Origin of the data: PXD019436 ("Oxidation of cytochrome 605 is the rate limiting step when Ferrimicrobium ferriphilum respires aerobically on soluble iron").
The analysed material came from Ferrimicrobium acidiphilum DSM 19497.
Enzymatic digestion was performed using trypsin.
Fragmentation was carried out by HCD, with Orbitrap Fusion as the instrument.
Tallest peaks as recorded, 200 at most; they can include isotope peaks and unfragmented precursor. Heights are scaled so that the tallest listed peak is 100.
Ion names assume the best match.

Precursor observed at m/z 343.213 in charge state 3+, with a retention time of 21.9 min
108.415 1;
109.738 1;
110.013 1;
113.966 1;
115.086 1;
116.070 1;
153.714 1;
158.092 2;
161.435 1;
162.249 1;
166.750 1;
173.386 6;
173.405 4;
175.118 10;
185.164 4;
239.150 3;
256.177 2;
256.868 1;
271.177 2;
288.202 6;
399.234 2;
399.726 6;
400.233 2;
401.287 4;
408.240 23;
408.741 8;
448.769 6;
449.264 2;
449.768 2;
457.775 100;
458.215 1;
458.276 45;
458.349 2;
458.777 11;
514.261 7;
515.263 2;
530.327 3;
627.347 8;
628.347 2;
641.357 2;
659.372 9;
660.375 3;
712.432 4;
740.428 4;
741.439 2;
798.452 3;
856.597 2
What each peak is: 457.78 = y7++, 458.28 = y7++ M+1, 408.24 = y6++, 458.78 = y7++ M+2, 175.12 = y1+, 659.37 = y5+, 627.35 = b5+, 408.74 = y6++ M+1, 514.26 = int VREE, 448.77 = y7-H2O++, 399.73 = y6-NH3++, 288.20 = y2+, 740.43 = b6+, 401.29 = y3+, 712.43 = a6+, 185.16 = a2+, 798.45 = y6-NH3+, 530.33 = y4+, 660.38 = y5+ M+1, 399.23 = y6-H2O++, 449.26 = y7-NH3++, 158.09 = y1-NH3+, 449.77 = y7-NH3++ M+1, 741.44 = b6+ M+1, 256.18 = int VR, 628.35 = b5+ M+1, 641.36 = y5-H2O+, 515.26 = int VREE M+1, 271.18 = y2-NH3+
Suggested sequence: IVREEILR (0.99)
Elemental formula: C45H82N14O13; Explained intensity: 90%; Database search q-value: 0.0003; Protein's organism: Ferrimicrobium acidiphilum; Precursor neutral mass: 1026.617 Da